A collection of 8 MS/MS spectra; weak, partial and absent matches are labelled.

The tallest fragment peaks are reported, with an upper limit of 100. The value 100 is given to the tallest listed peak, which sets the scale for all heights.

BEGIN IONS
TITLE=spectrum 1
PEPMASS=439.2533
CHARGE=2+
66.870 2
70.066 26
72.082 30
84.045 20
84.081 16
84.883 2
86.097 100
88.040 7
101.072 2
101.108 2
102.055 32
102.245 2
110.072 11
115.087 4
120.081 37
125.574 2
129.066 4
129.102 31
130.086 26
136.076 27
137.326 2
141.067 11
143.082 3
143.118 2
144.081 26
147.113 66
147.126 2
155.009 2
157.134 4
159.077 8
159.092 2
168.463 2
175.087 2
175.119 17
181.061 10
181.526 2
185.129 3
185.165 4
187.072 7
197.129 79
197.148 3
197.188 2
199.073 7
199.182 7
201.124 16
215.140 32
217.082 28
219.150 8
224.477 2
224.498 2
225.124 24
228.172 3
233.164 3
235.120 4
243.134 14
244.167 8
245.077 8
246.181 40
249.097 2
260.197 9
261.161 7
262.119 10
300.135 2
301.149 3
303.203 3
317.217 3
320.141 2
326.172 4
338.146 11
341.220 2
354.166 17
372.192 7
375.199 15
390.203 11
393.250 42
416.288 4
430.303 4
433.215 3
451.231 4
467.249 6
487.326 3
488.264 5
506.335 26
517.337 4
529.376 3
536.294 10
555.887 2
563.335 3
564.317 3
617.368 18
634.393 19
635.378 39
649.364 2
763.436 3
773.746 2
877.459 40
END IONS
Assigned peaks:
ion	m/z
imm V	72.082
imm E-H2O	84.045
imm K-NH3	84.081
imm L/I	86.097
imm K	101.108
a1	102.055
imm F	120.081
y1-H2O	129.102
y1-NH3	130.086
y1	147.113
a2	215.140
b2-H2O	225.124
y2-H2O	228.172
int LF-CO	233.164
b2	243.134
y2	246.181
int LF	261.161
b3-H2O	354.166
int ELF-H2O	372.192
int ELF	390.203
y3	393.250
b4-H2O	467.249
y4	506.335
y5-H2O	617.368
y5	635.378
Proposed peptides:
  ELELFVK, 85%
PTMs: none
Molecular formula: C42H68N8O12
Monoisotopic mass: 876.4957 Da
Order taken from the database: E1-L2

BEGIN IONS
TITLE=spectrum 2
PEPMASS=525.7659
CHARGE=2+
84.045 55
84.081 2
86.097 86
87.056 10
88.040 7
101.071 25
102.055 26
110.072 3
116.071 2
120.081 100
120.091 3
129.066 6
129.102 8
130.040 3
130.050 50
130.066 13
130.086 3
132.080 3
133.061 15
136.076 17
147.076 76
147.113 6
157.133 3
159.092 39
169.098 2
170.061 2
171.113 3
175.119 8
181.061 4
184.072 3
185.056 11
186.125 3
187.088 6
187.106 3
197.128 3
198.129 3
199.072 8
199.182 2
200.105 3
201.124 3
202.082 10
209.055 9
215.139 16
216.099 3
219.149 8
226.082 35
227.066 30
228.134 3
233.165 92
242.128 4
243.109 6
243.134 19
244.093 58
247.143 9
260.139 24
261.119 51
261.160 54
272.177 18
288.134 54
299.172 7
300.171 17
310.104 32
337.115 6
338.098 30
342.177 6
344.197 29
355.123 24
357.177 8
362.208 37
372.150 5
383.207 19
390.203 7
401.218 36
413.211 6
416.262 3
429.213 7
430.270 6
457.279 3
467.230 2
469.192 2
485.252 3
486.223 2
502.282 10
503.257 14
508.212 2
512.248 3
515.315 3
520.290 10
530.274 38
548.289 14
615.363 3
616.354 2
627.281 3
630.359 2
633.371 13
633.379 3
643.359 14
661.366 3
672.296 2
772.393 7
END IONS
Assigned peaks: nothing assigned
Proposed peptides: not identified

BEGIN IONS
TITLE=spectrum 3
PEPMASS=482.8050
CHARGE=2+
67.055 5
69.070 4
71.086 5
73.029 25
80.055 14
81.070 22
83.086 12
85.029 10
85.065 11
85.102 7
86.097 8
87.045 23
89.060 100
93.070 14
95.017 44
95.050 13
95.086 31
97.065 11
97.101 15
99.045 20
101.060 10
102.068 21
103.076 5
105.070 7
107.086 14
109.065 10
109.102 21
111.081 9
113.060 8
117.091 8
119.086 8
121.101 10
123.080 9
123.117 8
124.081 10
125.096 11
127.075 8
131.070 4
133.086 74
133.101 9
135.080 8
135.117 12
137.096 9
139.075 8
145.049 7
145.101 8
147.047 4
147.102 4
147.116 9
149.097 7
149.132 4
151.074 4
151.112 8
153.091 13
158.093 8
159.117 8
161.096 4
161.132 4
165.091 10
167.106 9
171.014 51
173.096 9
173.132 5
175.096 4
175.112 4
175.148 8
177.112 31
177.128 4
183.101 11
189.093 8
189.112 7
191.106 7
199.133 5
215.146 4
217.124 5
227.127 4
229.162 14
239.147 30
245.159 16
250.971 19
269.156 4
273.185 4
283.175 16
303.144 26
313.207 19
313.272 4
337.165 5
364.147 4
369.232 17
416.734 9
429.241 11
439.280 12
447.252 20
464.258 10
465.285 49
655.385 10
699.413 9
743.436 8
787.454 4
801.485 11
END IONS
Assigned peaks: nothing assigned
Proposed peptides: not identified

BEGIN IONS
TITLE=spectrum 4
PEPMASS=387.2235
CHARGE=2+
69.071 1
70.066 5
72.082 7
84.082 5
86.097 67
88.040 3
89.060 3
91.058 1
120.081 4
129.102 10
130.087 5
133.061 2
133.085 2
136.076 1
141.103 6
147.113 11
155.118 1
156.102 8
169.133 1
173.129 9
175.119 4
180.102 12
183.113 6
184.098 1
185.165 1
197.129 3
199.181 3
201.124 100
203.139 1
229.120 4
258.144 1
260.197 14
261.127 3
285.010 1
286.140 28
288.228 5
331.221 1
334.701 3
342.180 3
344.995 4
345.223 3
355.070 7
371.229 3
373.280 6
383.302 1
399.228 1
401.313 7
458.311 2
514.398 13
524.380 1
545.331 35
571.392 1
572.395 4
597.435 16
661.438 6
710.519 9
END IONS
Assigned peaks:
ion	m/z
imm K-NH3	84.082
imm L/I	86.097
a1	88.040
y1-H2O	129.102
y1-NH3	130.087
y1	147.113
a2	201.124
b2	229.120
a3	258.144
y2	260.197
b3	286.140
y3	373.280
int IGDL	399.228
y5	545.331
Proposed peptides:
  DIGDLLK, 60%

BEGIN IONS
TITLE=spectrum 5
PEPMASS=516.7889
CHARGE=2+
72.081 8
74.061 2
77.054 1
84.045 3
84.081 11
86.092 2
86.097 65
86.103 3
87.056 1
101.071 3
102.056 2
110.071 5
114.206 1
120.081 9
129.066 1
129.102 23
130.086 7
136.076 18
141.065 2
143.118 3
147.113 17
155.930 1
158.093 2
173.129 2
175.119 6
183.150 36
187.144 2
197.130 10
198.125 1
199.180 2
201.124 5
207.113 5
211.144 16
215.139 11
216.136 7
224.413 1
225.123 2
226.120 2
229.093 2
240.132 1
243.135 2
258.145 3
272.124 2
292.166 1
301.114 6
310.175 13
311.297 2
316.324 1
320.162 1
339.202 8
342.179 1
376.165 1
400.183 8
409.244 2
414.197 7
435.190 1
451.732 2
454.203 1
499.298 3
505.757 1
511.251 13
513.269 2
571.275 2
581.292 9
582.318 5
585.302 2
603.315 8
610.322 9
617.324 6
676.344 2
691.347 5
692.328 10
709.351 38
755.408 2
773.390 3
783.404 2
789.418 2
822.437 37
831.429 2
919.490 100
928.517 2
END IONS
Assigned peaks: nothing assigned
Proposed peptides: not identified

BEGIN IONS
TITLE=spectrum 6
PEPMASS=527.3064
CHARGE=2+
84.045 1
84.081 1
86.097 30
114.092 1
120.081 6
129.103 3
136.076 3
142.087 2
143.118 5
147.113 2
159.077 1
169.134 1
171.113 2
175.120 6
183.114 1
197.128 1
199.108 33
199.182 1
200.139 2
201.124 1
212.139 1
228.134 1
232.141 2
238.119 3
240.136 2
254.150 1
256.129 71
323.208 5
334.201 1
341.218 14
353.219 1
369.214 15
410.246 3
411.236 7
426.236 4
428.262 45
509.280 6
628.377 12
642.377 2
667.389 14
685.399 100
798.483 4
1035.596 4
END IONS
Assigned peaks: nothing assigned
Proposed peptides: no reliable match

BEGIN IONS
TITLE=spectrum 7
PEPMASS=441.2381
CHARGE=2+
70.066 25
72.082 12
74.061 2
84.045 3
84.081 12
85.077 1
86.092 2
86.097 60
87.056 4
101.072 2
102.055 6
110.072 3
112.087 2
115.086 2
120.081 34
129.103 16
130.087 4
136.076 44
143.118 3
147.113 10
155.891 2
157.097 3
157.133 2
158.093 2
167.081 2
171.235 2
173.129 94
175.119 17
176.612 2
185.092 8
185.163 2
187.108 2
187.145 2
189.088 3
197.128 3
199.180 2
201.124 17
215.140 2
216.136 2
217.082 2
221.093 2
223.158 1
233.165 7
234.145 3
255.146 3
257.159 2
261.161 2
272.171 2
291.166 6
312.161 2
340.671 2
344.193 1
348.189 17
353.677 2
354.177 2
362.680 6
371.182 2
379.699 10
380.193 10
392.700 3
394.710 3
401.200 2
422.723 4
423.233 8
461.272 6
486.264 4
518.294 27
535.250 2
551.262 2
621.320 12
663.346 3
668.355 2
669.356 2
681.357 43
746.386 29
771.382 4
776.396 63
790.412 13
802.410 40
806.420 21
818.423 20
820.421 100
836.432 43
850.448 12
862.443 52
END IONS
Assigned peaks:
ion	m/z
imm K-NH3	84.081
imm L/I	86.097
y1-H2O	129.103
y1-NH3	130.087
imm Y	136.076
y1	147.113
a2	173.129
b2	201.124
y2-H2O	216.136
y2	234.145
y3	291.166
y4	348.189
y5	461.272
y6	518.294
y7-H2O	663.346
y7	681.357
Proposed peptides:
  SLYGLGGSK, 95%
PTMs: none
Molecular formula: C39H64N10O13
Monoisotopic mass: 880.4654 Da
Order taken from the database: S1-L2

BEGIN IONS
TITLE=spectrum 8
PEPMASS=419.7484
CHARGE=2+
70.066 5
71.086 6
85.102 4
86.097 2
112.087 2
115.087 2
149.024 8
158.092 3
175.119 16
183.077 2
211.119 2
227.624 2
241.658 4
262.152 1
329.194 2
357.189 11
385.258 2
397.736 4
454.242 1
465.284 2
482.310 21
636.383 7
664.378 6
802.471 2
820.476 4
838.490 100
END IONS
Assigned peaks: nothing assigned
Proposed peptides: unassigned

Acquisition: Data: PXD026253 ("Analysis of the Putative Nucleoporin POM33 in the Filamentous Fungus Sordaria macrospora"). Organism of origin: Sordaria macrospora. The peptides result from digestion with trypsin. Measured on Q Exactive HF. Fragments with a clear isotope pattern were recalculated as singly charged ions.